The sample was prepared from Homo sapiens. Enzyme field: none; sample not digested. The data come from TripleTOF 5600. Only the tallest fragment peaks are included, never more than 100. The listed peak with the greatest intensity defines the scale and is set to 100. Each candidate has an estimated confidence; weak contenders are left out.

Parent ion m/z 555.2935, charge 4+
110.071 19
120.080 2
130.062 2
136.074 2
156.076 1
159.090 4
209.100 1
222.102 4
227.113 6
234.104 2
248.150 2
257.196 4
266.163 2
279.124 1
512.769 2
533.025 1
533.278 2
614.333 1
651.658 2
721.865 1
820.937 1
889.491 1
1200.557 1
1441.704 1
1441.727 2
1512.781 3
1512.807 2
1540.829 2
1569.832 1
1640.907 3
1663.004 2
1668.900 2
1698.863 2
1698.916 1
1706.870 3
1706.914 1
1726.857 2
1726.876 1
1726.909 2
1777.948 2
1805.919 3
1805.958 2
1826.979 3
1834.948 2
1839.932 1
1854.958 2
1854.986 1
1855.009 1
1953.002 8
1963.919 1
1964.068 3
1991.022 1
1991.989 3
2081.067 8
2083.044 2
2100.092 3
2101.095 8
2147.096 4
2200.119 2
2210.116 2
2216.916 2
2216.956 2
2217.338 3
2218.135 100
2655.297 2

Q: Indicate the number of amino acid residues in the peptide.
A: The peptide is 17 residues long.

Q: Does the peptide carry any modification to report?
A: Negative.

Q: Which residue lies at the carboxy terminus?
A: Alanine, written A.

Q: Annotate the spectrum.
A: H immonium 110.07, W immonium 159.09, y2-H2O 209.10, y2 227.11, b2-H2O 248.15, b2 266.16, y8^2 512.77, b8^2 533.28, y15^3 651.66, b13 1706.87, a14 1777.95, b14 1805.96, y14 1839.93, y15 1953.00, b15 1991.99, y16 2081.07, precursor 2218.14

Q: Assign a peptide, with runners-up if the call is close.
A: HKLTRDQWEDRIQVWHA
Est. probability: 0.99